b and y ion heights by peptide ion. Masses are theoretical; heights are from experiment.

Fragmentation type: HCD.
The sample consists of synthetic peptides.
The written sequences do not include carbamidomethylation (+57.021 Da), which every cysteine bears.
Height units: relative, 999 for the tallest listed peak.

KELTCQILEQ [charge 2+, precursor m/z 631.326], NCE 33
1115.5765[80] (b9)
986.5339[100] (b8)
873.4499[170] (b7)
790.3763[10] (y6)
760.3658[140] (b6)
632.3073[30] (b5)
502.2871[20] (y4)
472.2766[40] (b4)
437.2286[20] (b7++)
389.2031[40] (y3)
380.6866[30] (b6++)
371.2289[40] (b3)
276.1190[60] (y2)
258.1448[30] (b2)
147.0764[999] (y1)

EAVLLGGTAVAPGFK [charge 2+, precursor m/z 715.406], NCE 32
1229.7252[30] (y13)
1130.6569[180] (y12)
1017.5728[440] (y11)
904.4887[999] (y10)
847.4672[170] (y9)
790.4457[80] (y8)
689.3981[110] (y7)
618.3610[90] (y6)
583.3450[30] (b6)
526.3235[40] (b5)
519.2925[340] (y5)
448.2554[919] (y4)
413.2395[230] (b4)
351.2027[30] (y3)
300.1554[569] (b3)
294.1812[30] (y2)
201.0870[390] (b2)
147.1128[60] (y1)

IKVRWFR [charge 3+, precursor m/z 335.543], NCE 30
508.2667[70] (y3)
446.2692[999] (y6++)
382.2217[420] (y5++)
332.6875[20] (y4++)
322.1874[20] (y2)
175.1190[100] (y1)

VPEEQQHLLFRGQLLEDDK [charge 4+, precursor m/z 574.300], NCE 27
985.0105[40] (y16++)
920.4892[20] (y15++)
856.4600[20] (y14++)
792.4307[30] (y13++)
781.9073[20] (b13++)
732.3774[999] (y6)
723.9012[100] (y12++)
716.6955[10] (b18+++)
711.3308[20] (b6)
700.0236[280] (y17+++)
678.3532[80] (b17+++)
667.3591[160] (y11++)
657.0095[80] (y16+++)
640.0109[30] (b16+++)
619.2933[10] (y5)
611.3168[20] (b10++)
610.8171[50] (y10++)
537.7825[10] (b9++)
528.6229[10] (y13+++)
506.2093[20] (y4)
481.2405[20] (b8++)
424.6985[30] (b7++)
377.1667[20] (y3)
262.1397[310] (y2)
197.1284[40] (b2)
147.1128[60] (y1)

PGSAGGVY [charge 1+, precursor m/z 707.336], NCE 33
610.2831[40] (y7)
526.2620[999] (b7)
466.2296[40] (y5)
427.1936[599] (b6)
395.1925[30] (y4)
370.1721[190] (b5)
313.1506[529] (b4)
281.1496[80] (y2)
242.1135[579] (b3)
182.0812[80] (y1)
155.0815[160] (b2)

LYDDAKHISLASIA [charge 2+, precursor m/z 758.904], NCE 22
1314.6688[60] (b12)
1240.6532[80] (y12)
1227.6368[120] (b11)
1156.5997[90] (b10)
1043.5156[50] (b9)
1010.5993[20] (y10)
956.4836[120] (b8)
843.3995[20] (b7)
811.4672[40] (y8)
714.3801[999] (b13++)
706.3406[20] (b6)
702.3619[70] (y13++)
657.8381[929] (b12++)
620.8303[110] (y12++)
614.3220[370] (b11++)
578.8035[80] (b10++)
578.2457[20] (b5)
563.3168[20] (y11++)
561.3243[50] (y6)
522.2615[20] (b9++)
507.2086[30] (b4)
474.2922[30] (y5)
392.1816[40] (b3)
361.2082[60] (y4)
290.1711[70] (y3)
277.1547[110] (b2)
203.1390[100] (y2)

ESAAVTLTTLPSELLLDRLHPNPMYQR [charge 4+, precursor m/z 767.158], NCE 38
1304.6995[24] (y22++)
1254.1755[24] (y21++)
1197.6335[158] (y20++)
1155.5728[61] (y9)
1147.1097[122] (y19++)
1096.5858[122] (y18++)
1042.4888[85] (y8)
1040.0438[999] (y17++)
991.5175[158] (y16++)
948.0015[61] (y15++)
905.4298[292] (y7)
883.4802[146] (y14++)
826.9381[110] (y13++)
808.3770[37] (y6)
770.3961[85] (y12++)
713.8541[37] (y11++)
694.3341[268] (y5)
693.6983[61] (y17+++)
656.3406[487] (y10++)
597.2814[24] (y4)
466.2408[61] (y3)
458.2245[37] (b5)
453.2185[37] (y7++)
359.1561[183] (b4)
347.6707[24] (y5++)
303.1775[37] (y2)
288.1190[268] (b3)
217.0819[97] (b2)
175.1190[280] (y1)